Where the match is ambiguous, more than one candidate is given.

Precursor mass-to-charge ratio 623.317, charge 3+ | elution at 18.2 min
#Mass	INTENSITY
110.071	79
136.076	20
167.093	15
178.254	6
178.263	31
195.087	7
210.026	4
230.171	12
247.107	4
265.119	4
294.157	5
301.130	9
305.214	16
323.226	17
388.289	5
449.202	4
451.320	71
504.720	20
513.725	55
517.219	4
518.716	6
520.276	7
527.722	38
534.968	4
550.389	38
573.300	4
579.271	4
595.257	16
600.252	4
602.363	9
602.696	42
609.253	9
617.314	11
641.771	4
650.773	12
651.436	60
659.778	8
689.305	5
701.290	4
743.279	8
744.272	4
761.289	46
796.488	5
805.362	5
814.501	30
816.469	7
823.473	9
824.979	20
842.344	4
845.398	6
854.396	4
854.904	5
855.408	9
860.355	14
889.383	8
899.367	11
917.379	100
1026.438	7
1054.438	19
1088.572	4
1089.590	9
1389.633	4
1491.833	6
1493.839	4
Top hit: EAC[Carbamidomethyl]REDVGHYTVK[TMTpro]
How sure: 0.99
Could also be: -
Formula: C73[13C]7H127N21[15N]2O26S; Monoisotopic mass: 1866.9219 Da; Matched intensity: 66%; Cleavages seen: 8 of 12; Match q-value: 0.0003; Organism: Mus musculus; Observed mass: 1866.929 Da; Order not shown by the fragments: E1-R4, E5-D6
Peak assignments: 917.38 = b8; 110.07 = imm(H); 451.32 = y1; 651.44 = y3; 761.29 = b6; 550.39 = y2; 527.72 = b9++; 814.50 = y4; 136.08 = imm(Y); 1054.44 = b9; 305.21 = tag ion; 167.09 = int(GH-CO); 860.36 = b7; 650.77 = b11-H2O++; 899.37 = b8-H2O; 617.31 = precursor-H2O+++; 609.25 = b10++; 301.13 = int(HY); 743.28 = b6-H2O; 889.38 = a8; 659.78 = b11++; 1026.44 = a9; 195.09 = int(GH); 518.72 = b9-H2O++; 796.49 = y4-H2O; 294.16 = int(VGH); 600.25 = b10-H2O++; 247.11 = int(YT-H2O); 842.34 = b7-H2O; 517.22 = b4; 265.12 = int(YT)

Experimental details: Biological source: Mus musculus. Recorded for this sample: material: heart. The proteins were cleaved with trypsin. Acquired on Orbitrap Fusion Lumos with HCD.